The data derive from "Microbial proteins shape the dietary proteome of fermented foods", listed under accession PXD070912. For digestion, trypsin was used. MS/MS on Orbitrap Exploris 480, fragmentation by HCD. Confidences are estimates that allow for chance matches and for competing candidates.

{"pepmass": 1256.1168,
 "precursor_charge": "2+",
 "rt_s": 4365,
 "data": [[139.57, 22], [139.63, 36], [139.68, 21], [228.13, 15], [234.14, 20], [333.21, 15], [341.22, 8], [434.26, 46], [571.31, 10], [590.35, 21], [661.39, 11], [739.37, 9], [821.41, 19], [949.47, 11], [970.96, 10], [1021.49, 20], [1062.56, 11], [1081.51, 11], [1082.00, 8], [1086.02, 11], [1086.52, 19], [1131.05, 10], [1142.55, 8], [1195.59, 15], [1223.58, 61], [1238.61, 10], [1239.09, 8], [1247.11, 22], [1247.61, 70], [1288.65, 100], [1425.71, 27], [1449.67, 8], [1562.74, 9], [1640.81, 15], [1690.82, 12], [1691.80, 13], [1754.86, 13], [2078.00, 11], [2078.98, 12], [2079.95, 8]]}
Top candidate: GGLIETWNSQHPELQC[Carbamidomethyl]AGVTVSK
Est. probability: 0.99
Other contenders: nothing close
Mass error: -1.3 ppm | Share of listed intensity explained: 77% | Cleavage: one end was not made by the enzyme | Order taken from the database: G1-L3, W7-N8, S9-Q10, P12-E13, G18-V19, S22-K23
Peak annotations: 228.13 = b3, 234.14 = y2, 333.21 = y3, 341.22 = b4, 434.26 = y4, 571.31 = b6, 590.35 = y6, 661.39 = y7, 739.37 = b7-H2O, 821.41 = y8, 949.47 = y9, 970.96 = y17++, 1021.49 = y18++, 1062.56 = y10, 1081.51 = b20-NH3++, 1086.52 = b10, 1142.55 = y20++, 1195.59 = a11, 1223.58 = b11, 1247.11 = prec-H2O++, 1247.61 = prec-NH3++, 1288.65 = y12, 1425.71 = y13, 1449.67 = b13, 1562.74 = b14, 1640.81 = y15, 1690.82 = b15